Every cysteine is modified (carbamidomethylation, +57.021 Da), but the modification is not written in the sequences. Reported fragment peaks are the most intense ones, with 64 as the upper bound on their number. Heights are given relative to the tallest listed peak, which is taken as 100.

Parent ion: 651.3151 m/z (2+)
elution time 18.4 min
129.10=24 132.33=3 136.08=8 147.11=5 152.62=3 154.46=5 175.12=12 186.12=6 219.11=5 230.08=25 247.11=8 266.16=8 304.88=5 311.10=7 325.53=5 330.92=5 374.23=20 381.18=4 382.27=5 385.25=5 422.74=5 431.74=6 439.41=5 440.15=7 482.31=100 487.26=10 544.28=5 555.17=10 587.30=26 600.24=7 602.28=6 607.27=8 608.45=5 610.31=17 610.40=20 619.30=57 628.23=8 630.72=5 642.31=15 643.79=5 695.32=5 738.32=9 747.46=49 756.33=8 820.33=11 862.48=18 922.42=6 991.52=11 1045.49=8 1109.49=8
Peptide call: YM(+15.99)EN(+0.98)HKPPIR [confident]
Elemental formula: C57H88N16O17S | Theoretical neutral mass: 1300.6234 Da | Intensity explained: 56% | Bond coverage: 7 of 9 | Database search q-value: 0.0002 | Organism: Flavobacterium johnsoniae | Residues whose order the peaks leave open: Y1-M2, P8-I9
Peak labels: y_1 (175.12), y_3 (385.25), y_4 (482.31), y_5 (610.40), y_6 (747.46), y_6²⁺ (374.23), y_7 (862.48), y_7²⁺ (431.74), y_8 (991.52), b_2 (311.10), b_3 (440.15), b_4 (555.17), b_6 (820.33), y_8-H2O²⁺ (487.26), b_2-CH4SO (247.11), b_5-CH4SO (628.23), b_6-CH4SO (756.33), b_9-H2O (1109.49), precursor-H2O²⁺ (642.31), int HK (266.16), immonium Y (136.08)

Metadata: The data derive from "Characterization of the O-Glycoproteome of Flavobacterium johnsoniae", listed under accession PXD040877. The sample comes from Flavobacterium johnsoniae UW101. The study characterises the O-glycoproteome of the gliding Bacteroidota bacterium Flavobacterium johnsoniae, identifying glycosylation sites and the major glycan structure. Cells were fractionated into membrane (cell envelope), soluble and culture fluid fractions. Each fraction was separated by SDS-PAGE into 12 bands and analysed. Recorded for this sample: strain: UW101; material: soluble fraction; extract: SDS-PAGE gel bands, trypsin digest. The protein sample was treated with trypsin for digestion. The instrument in this experiment was Orbitrap Fusion Lumos.